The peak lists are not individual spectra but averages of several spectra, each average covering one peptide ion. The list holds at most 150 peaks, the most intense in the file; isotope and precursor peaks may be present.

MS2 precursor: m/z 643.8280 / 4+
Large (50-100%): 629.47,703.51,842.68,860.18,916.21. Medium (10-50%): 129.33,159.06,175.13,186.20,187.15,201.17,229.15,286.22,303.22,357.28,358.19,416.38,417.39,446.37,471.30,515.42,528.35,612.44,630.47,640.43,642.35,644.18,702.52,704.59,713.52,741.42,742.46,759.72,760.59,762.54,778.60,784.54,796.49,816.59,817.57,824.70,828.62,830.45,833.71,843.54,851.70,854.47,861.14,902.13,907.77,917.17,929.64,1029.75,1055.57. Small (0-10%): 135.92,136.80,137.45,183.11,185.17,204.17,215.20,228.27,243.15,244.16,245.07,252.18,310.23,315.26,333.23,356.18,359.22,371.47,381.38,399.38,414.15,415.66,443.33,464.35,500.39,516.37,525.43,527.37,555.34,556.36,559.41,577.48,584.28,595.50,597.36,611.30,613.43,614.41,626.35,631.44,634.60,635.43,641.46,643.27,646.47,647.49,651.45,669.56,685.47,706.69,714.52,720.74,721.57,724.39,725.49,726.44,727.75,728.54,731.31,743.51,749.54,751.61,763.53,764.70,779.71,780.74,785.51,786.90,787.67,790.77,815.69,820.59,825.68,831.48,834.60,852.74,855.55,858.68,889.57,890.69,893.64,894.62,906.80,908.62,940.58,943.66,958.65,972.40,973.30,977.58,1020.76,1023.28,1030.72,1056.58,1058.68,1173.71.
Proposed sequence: DAGFHNVIAEDRTEQFLNVLQR - 0.99
Backbone bonds with an ion: 15 of 21
Interpreted peaks: {"159.06": "a2", "175.13": "y1", "187.15": "b2", "244.16": "b3", "286.22": "y2-NH3", "303.22": "y2", "416.38": "y3", "417.39": "y3 isotope", "515.42": "y4", "516.37": "y4 isotope", "528.35": "b5", "612.44": "y5-NH3", "629.47": "y5", "630.47": "y5 isotope", "702.52": "y11++", "725.49": "y6-NH3", "741.42": "b7", "778.60": "b14++", "796.49": "y20+++", "824.70": "y13++", "842.68": "b15++", "854.47": "b8", "855.55": "b8 isotope", "860.18": "y14++", "889.57": "y7", "916.21": "b16++", "1023.28": "y17++", "1029.75": "b18++"}

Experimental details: The sample analysed here came from Zea mays. Ion dissociation was performed by HCD. MS2 resolution: low (0.5 m/z tolerance).